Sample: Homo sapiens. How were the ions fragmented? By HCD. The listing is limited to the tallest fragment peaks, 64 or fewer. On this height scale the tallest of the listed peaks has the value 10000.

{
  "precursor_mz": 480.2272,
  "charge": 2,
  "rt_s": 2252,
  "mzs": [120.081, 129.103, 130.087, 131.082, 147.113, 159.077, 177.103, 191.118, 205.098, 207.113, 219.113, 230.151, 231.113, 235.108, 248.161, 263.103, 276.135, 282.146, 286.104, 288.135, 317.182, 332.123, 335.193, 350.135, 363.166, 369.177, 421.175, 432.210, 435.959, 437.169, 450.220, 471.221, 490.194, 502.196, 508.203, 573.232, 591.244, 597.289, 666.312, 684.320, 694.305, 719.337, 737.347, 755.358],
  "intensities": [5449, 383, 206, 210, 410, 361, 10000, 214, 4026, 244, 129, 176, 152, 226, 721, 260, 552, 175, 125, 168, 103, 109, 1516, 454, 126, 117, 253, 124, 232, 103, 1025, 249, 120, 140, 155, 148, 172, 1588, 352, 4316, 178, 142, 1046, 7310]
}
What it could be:
* GFASFDSTK: 99%
Precursor error: +0.2 ppm
Source protein: U4/U6.U5 small nuclear ribonucleoprotein 27 kDa protein (SNRNP27, Q8WVK2)
Location: 108-116
Precursor neutral mass: 958.440 Da
Order not fixed by the main ion series: G1-F2
Ions assigned:
m/z 147.113: y(1)
m/z 248.161: y(2)
m/z 335.193: y(3)
m/z 450.220: y(4)
m/z 597.289: y(5)
m/z 684.320: y(6)
m/z 755.358: y(7)
m/z 205.098: b(2)
m/z 276.135: b(3)
m/z 363.166: b(4)
m/z 129.103: y(1)-H2O
m/z 130.087: y(1)-NH3
m/z 230.151: y(2)-H2O
m/z 317.182: y(3)-H2O
m/z 432.210: y(4)-H2O
m/z 666.312: y(6)-H2O
m/z 737.347: y(7)-H2O
m/z 369.177: y(7)-H2O^2
m/z 177.103: a(2)
m/z 471.221: precursor-H2O^2
m/z 131.082: int(AS-CO)
m/z 159.077: int(AS)
m/z 191.118: int(FA-CO)
m/z 207.113: int(SF-CO)
m/z 219.113: int(FA)
m/z 235.108: int(SF)
m/z 263.103: int(FD)
m/z 332.123: int(SFD-H2O)
m/z 350.135: int(SFD)
m/z 421.175: int(ASFD)
m/z 437.169: int(SFDS)
m/z 120.081: imm F